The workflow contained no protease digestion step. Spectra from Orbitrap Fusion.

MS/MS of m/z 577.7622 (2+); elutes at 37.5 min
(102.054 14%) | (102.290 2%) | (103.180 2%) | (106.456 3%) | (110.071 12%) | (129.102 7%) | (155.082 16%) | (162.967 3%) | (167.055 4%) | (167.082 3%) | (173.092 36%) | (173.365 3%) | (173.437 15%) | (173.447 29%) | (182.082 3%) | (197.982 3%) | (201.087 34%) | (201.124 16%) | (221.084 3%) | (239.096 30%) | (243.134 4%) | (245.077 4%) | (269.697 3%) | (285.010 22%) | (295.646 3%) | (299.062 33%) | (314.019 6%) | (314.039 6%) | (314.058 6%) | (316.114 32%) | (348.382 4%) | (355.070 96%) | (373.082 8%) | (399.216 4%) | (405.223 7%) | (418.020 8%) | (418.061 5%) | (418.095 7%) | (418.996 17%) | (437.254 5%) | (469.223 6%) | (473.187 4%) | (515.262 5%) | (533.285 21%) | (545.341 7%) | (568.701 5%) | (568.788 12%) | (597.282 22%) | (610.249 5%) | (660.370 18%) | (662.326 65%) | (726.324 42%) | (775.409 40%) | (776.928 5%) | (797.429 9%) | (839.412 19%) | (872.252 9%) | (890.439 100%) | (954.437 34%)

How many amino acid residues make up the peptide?
Length: 9 residues.

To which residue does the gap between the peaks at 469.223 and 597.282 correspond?
That is a gap of 128.059, so it matches glutamine (Q) (residue mass 128.059).

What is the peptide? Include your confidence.
AEDIEQM(+15.99)RF
Match confidence: high

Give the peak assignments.
102.054 (imm E), 173.092 (a2), 201.087 (b2), 316.114 (b3), 405.223 (y3-CH4SO), 469.223 (y3), 533.285 (y4-CH4SO), 597.282 (y4), 662.326 (y5-CH4SO), 726.324 (y5), 775.409 (y6-CH4SO), 839.412 (y6), 890.439 (y7-CH4SO), 954.437 (y7)